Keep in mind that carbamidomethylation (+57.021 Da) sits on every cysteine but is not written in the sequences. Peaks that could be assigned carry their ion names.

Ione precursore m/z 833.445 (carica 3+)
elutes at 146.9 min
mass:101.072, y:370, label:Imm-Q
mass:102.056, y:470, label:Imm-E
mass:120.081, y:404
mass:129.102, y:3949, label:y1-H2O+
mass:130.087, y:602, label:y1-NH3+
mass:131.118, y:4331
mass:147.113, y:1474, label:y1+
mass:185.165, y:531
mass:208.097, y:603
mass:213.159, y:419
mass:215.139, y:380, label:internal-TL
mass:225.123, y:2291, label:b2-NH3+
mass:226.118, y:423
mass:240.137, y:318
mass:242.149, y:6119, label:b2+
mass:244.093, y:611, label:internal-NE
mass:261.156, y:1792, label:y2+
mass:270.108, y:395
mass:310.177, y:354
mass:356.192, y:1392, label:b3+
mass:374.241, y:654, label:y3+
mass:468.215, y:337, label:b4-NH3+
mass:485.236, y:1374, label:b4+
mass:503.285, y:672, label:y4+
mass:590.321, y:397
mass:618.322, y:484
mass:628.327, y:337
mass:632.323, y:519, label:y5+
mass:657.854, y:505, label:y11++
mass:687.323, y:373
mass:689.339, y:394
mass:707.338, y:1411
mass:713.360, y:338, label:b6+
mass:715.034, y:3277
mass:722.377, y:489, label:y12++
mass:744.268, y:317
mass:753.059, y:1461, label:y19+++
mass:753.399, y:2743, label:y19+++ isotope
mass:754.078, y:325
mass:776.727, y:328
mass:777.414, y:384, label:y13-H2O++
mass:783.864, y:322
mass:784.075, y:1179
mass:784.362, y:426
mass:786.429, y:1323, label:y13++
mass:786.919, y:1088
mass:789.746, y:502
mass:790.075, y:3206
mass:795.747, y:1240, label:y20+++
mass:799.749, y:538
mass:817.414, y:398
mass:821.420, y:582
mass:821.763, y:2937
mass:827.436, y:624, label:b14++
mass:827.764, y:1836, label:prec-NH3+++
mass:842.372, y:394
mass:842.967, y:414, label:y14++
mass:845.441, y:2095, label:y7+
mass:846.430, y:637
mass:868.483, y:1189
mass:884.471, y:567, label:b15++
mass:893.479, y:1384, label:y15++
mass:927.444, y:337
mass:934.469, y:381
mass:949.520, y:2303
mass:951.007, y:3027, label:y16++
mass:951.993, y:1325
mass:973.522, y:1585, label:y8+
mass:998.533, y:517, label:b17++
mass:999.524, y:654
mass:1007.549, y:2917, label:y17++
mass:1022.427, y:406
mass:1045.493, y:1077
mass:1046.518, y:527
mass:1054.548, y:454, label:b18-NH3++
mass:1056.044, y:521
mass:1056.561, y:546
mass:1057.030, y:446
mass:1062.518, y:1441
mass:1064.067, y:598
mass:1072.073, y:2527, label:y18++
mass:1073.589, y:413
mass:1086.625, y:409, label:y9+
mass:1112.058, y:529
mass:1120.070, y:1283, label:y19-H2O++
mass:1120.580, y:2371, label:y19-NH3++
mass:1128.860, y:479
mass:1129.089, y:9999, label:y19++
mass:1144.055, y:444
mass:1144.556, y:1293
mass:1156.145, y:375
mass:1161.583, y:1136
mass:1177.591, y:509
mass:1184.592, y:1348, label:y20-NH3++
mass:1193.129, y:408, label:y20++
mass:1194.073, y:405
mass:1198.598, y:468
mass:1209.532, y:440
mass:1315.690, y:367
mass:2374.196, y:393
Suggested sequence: LQNELDTLKENNLKNVEELNK
Probability correct: 0.99
Modified residues: none
Bonds covered: 19 of 20
Protein's organism: Homo sapiens
Residues the ladder does not order: none

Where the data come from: Sample origin: Homo sapiens. Sample conditions: strain: HCC1143; material: cells; extract: HLA class I bound peptides (immunoprecipitation); method: Q Exactive. The fragments were produced by HCD.